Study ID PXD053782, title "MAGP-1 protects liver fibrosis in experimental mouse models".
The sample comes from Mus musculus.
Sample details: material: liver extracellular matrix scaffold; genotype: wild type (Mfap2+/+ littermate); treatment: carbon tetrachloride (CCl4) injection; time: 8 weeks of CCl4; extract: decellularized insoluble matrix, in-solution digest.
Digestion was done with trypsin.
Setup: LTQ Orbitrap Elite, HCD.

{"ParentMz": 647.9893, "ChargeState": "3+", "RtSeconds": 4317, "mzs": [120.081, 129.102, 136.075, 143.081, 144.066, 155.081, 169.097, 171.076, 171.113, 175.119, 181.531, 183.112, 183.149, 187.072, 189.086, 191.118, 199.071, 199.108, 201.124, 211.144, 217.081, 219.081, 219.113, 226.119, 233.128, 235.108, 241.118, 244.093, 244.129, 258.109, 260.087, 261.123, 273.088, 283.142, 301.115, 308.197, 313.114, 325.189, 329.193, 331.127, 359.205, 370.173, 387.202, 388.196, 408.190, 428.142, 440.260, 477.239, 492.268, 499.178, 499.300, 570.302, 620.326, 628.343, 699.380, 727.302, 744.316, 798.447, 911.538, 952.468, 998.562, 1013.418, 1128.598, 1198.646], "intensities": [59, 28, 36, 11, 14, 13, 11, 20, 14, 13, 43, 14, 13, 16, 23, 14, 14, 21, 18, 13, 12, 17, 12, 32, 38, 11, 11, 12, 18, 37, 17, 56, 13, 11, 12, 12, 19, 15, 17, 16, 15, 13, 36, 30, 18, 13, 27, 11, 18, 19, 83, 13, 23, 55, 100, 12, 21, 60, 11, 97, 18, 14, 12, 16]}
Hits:
#1 DTNGENIAESLVAEGLAT[-18.0106]R [good]
Chemical formula: C80H132N24O32 | Precursor mass error: +1.1 ppm | Bond coverage: 11 of 18 | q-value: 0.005 | Protein match: Staphylococcal nuclease domain-containing protein 1 (Snd1, Q78PY7) | Protein's organism: Mus musculus | Neutral mass: 1940.946 Da | Order taken from the database: D1-T2, G4-I7, A8-E9, G15-L16, A17-T18
Interpreted peaks: {"y1": 175.119, "a2": 189.086, "b2-H2O": 199.071, "b2": 217.081, "AEG internal": 258.109, "NGE internal": 301.115, "b3-H2O": 313.114, "GLAT[-18.0106] internal": 325.189, "y3": 329.193, "b3": 331.127, "b5-H2O": 499.178, "y5": 499.300, "y6": 628.343, "y7": 699.380, "b7": 744.316, "y8": 798.447, "y9": 911.538, "y10": 998.562, "b10-H2O": 1013.418, "y12": 1198.646}